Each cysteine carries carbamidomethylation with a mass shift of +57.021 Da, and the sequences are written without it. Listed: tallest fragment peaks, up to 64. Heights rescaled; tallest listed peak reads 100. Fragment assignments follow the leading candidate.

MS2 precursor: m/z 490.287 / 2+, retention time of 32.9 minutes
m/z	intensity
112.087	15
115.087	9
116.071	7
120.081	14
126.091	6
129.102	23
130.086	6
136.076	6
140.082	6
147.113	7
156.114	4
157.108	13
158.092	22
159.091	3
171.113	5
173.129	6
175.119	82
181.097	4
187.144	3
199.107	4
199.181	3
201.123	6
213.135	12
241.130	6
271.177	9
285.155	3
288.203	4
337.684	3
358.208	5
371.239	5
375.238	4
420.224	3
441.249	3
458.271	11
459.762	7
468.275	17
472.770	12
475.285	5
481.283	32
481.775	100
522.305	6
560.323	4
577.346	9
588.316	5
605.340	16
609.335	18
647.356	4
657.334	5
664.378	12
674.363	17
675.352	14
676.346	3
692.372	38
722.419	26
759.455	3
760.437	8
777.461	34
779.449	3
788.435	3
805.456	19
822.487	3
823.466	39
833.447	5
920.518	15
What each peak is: 175.119: y1 +R, 288.203: y2 +L, 375.238: y3 +S, 522.305: y4 +F, 609.335: y5 +S, 722.419: y6 +L, 823.466: y7 +T, 371.239: b3 +RTL, 458.271: b4 +S, 605.340: b5 +F, 692.372: b6 +S, 805.456: b7 +L, 157.108: y1-H2O, 158.092: y1-NH3, 271.177: y2-NH3, 358.208: y3-NH3, 241.130: b2-NH3, 441.249: b4-NH3, 588.316: b5-NH3, 674.363: b6-H2O, 675.352: b6-NH3, 337.684: b6-H2O(2+), 788.435: b7-NH3, 577.346: a5, 664.378: a6, 777.461: a7, 481.283: parent-H2O(2+), 481.775: parent-NH3(2+), 173.129: internal LS-CO, 201.123: internal LS, 112.087: imm(R-NH3), 120.081: imm(F)
Peptide: RTLSFSLR (0.99)
Modifications: none | Calculated mass: 978.5611 Da | Precursor neutral mass: 978.559 Da | Order taken from the database: none

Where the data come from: Acquired with HCD fragmentation. The sample consists of synthetic peptides.